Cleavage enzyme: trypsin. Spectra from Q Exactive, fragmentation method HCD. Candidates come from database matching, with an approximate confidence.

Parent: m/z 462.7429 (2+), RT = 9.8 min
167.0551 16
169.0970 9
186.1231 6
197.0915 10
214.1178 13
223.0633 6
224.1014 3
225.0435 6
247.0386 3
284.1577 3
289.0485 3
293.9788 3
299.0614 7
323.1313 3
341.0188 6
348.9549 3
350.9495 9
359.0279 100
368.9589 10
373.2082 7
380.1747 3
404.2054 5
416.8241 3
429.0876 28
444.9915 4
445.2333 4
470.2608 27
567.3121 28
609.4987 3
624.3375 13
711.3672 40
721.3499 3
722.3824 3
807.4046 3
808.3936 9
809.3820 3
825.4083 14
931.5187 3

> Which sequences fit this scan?
VNSGPPPEK (99%)

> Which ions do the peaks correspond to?
373.2082: y3, 470.2608: y4, 567.3121: y5, 284.1577: y5++, 624.3375: y6, 711.3672: y7, 825.4083: y8, 214.1178: b2, 807.4046: y8-H2O, 404.2054: y8-H2O++, 197.0915: b2-NH3, 186.1231: a2

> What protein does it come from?
29 kDa ribonucleoprotein A, chloroplastic (Q08935, Nicotiana sylvestris), residues 160 to 168.

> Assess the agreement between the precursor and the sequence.
A theoretical m/z of 462.7429 puts the error at 0.0 ppm.